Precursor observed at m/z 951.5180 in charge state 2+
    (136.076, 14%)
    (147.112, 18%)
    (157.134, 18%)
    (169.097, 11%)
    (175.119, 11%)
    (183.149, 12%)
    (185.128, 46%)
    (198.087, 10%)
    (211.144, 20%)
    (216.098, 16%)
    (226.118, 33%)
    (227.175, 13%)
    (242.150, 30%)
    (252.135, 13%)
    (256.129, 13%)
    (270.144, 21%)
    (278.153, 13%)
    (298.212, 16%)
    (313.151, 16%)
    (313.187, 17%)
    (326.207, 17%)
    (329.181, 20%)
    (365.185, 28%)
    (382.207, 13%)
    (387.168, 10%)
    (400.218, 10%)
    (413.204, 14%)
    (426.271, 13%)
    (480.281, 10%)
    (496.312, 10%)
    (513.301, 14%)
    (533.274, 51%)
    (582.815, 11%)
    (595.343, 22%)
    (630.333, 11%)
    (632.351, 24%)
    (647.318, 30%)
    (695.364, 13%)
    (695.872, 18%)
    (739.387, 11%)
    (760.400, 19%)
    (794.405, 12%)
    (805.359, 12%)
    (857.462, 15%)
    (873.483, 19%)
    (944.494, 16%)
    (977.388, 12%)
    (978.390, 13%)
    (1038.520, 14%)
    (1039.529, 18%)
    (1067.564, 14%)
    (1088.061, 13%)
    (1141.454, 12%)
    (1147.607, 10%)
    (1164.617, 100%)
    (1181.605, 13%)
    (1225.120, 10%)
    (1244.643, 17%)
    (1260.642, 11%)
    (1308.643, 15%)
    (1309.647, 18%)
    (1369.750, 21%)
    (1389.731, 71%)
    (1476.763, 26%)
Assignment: IALQSPQPGHIINPASMK (prob. 0.99)
PTMs: none
Chemical formula: C84H140N24O24S
Calculated mass: 1901.0193 Da
Mass error: +1.1 ppm
Intensity explained: 66%
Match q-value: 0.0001
Protein match: Proliferation marker protein Ki-67 (Mki67, E9PVX6)
Taxon: Mus musculus
Measured neutral mass: 1901.021 Da
What each peak is:
147.112  y1
157.134  a2
169.097  internal PA
185.128  b2
198.087  internal QS-H2O
216.098  internal QS
226.118  internal PQ
227.175  internal II
242.150  internal LQ
256.129  internal PAS
278.153  y2
298.212  b3
313.151  internal QSP
313.187  internal ALQ
329.181  internal LQS
365.185  y3
387.168  internal PASM
400.218  internal ALQS
426.271  b4
513.301  b5
533.274  y5
582.815  y11^2
630.333  internal PQPGHI
632.351  internal PGHIIN
647.318  y6
695.364  y13^2
695.872  y13^2 iso1
760.400  y7
794.405  y15-NH3^2
873.483  y8
1067.564  y10
1164.617  y11
1369.750  b13
1389.731  y13
1476.763  y14

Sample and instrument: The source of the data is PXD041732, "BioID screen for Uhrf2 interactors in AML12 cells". Sample organism: Mus musculus. Sample conditions: strain: AML12; material: hepatocyte cell line cells; genotype: doxycycline-inducible Uhrf2-BioID; treatment: doxycycline + MG-132; dose: doxycycline 10 ug/ml, MG-132 5 uM; medium: DMEM, 10% FBS, 1% penicillin/streptomycin, 50 uM biotin; extract: streptavidin pull-down of biotinylated proteins. Enzyme: trypsin. The data come from Q Exactive HF.